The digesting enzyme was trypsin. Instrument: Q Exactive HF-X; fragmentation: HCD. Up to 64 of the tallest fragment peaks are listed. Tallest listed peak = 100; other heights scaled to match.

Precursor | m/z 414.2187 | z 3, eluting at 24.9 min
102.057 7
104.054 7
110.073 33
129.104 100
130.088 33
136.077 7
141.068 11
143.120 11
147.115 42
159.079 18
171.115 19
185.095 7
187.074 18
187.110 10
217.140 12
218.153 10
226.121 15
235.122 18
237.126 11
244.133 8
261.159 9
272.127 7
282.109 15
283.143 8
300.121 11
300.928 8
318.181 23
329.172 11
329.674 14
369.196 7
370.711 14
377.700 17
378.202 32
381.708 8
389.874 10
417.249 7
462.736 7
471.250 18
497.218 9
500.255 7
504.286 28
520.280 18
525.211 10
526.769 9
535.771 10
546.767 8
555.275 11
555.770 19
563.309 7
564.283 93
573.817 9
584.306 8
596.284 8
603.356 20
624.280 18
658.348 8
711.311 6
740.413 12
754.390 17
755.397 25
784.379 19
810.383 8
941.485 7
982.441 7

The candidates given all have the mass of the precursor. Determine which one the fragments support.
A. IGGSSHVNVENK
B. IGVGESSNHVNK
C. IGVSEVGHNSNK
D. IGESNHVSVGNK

Choice D, IGESNHVSVGNK. Matched b and y ions: 5 for A, 5 for B, 5 for C and 13 for D.

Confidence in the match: 99%
Fragment ions: 102.06 = immonium E; 110.07 = immonium H; 129.10 = y1-H2O; 130.09 = y1-NH3; 143.12 = a2; 147.12 = y1; 159.08 = internal GE-CO; 171.12 = b2; 187.07 = internal GE; 187.11 = internal VS; 244.13 = y2-NH3; 261.16 = y2; 318.18 = y3; 370.71 = y7(2+); 417.25 = y4; 462.74 = y9-NH3(2+); 471.25 = y9(2+); 504.29 = y5; 526.77 = y10-H2O(2+); 535.77 = y10(2+); 555.28 = y11-H2O(2+); 555.77 = y11-NH3(2+); 564.28 = y11(2+); 603.36 = y6; 740.41 = y7; 941.49 = y9